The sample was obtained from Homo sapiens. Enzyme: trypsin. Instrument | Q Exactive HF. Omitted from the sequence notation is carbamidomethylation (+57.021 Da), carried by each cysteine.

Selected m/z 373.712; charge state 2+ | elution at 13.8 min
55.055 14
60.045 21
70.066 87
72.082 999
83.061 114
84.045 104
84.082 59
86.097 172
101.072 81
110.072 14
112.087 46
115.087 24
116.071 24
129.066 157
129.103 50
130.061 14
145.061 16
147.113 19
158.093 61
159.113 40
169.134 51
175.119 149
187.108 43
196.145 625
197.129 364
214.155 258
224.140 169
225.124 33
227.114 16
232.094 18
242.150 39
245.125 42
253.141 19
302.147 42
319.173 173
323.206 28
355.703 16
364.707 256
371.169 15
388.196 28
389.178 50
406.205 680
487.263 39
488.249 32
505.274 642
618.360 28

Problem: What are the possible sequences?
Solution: QIVSGSR [99%]

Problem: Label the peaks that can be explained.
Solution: {"175.119": "y(1)", "319.173": "y(3)", "406.205": "y(4)", "505.274": "y(5)", "253.141": "y(5) 2+", "618.360": "y(6)", "242.150": "b(2)", "158.093": "y(1)-NH3", "245.125": "y(2)-NH3", "302.147": "y(3)-NH3", "388.196": "y(4)-H2O", "389.178": "y(4)-NH3", "487.263": "y(5)-H2O", "488.249": "y(5)-NH3", "224.140": "b(2)-H2O", "225.124": "b(2)-NH3", "323.206": "b(3)-H2O", "101.072": "a(1)", "214.155": "a(2)", "364.707": "prec-H2O 2+", "145.061": "int. SG", "159.113": "int. VS-CO", "187.108": "int. VS", "232.094": "int. SGS", "60.045": "imm. S", "72.082": "imm. V", "84.045": "imm. Q-NH3", "86.097": "imm. L/I", "112.087": "imm. R-NH3"}